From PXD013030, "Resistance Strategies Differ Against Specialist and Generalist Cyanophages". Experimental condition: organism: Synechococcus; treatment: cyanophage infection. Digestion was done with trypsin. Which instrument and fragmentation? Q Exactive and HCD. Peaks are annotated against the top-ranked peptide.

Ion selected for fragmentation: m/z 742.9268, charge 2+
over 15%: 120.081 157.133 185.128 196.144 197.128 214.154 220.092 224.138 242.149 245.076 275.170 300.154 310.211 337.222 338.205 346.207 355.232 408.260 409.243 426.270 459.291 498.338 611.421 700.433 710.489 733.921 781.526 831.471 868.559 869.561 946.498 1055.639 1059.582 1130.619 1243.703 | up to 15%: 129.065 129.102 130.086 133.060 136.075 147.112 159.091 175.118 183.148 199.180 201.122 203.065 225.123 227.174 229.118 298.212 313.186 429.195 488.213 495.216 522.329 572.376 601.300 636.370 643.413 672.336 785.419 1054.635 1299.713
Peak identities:
  147.11 y1
  275.17 y3
  346.21 y4
  459.29 y5
  572.38 y6
  643.41 y7
  700.43 y8
  831.47 y9
  946.50 y10
  1059.58 y11
  1130.62 y12
  1243.70 y13
  242.15 b2
  355.23 b3
  426.27 b4
  785.42 b7
  129.10 y1-H2O
  130.09 y1-NH3
  201.12 y2-NH3
  224.14 b2-H2O
  225.12 b2-NH3
  337.22 b3-H2O
  338.21 b3-NH3
  408.26 b4-H2O
  409.24 b4-NH3
  522.33 b5-NH3
  636.37 b6-H2O
  214.15 a2
  733.92 p-H2O^2
  129.07 internal-GA
  157.13 internal-IA-CO
  185.13 internal-IA
  199.18 internal-LI-CO
  227.17 internal-LI
  229.12 internal-LD
  298.21 internal-LIA
  300.15 internal-ALD
  313.19 internal-IAGA
Rank 1: QLIALDMGALIAGAK
ID confidence: near certain, 99%
PTMs: none; Formula: C66H117N17O19S; Calculated monoisotopic mass: 1483.8432 Da; Share of listed intensity explained: 73%; Measured neutral mass: 1483.839 Da; Order taken from the database: Q1-L2, G13-A14